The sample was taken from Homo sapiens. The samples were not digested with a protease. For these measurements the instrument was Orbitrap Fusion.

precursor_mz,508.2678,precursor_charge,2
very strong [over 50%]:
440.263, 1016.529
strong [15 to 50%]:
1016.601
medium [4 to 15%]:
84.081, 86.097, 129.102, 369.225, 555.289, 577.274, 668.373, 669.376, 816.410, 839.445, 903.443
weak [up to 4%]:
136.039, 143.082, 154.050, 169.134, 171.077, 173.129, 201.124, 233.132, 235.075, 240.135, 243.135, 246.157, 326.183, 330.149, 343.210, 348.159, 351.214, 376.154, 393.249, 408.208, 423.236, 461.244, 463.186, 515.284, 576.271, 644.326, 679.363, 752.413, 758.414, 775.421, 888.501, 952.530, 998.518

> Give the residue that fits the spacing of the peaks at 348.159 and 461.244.
A difference of 113.085 is observed; it matches leucine or isoleucine (L/I), residue mass 113.084.

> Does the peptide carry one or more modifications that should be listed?
Yes. To report: oxidation on M3.

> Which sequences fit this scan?
ISM(ox)IDPPRA
Confidence: 0.99

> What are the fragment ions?
- 86.097: imm. L/I
- 173.129: a2+
- 201.124: b2+
- 246.157: y2+
- 326.183: y3-NH3+
- 330.149: b3-H2O+
- 343.210: y3+
- 348.159: b3+
- 351.214: internal-PPR
- 376.154: internal-M(ox)ID
- 408.208: y7++
- 423.236: y4-NH3+
- 440.263: y4+
- 461.244: b4+
- 463.186: internal-SM(ox)ID
- 555.289: y5+
- 576.271: b5+
- 668.373: y6+

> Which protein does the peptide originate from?
Sodium/potassium-transporting ATPase subunit alpha-1 (ATP1A1, P05023), residues 589 to 597 (other genes whose proteins hold it: 1).

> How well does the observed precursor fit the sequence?
The m/z calculates to 508.2657, so the error is +4.2 ppm.

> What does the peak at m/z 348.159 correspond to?
Ion: b3+. m/z: 348.159. Corresponds to the first 3 residues (ISM), charge 1+.

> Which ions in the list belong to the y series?
y2, y3, y4, y5, y6 and y7.